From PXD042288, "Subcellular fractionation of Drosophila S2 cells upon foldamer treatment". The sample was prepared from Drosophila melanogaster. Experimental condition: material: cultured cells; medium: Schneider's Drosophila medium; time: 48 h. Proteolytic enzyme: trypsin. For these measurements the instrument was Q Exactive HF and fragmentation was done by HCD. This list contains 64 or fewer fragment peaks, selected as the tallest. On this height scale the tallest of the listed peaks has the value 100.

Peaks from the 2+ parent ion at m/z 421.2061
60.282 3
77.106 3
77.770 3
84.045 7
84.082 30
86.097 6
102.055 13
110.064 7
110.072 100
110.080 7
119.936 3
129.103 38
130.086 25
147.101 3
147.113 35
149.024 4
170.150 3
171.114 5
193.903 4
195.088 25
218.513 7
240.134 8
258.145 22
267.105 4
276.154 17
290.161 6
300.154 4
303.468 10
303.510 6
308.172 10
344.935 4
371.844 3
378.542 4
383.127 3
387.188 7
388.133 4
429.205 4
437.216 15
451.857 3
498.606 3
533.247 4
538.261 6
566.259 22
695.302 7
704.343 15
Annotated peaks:
  147.11 y(1) +K
  276.15 y(2) +E
  704.34 y(6)
  195.09 b(2) +HG
  308.17 b(3) +L
  437.22 b(4) +E
  566.26 b(5) +E
  695.30 b(6) +E
  129.10 y(1)-H2O
  130.09 y(1)-NH3
  258.15 y(2)-H2O
  387.19 y(3)-H2O
  290.16 b(3)-H2O
  538.26 a(5)
  171.11 internal-GL
  300.15 internal-GLE
  388.13 internal-EEE
  84.05 Imm-E-H2O
  84.08 Imm-K-NH3
  86.10 Imm-L/I
  102.06 Imm-E
  110.07 Imm-H
Possible peptides:
* HGLEEEK: confident, 99%
Bond coverage: 6 of 6
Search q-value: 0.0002
Order not fixed by the main ion series: none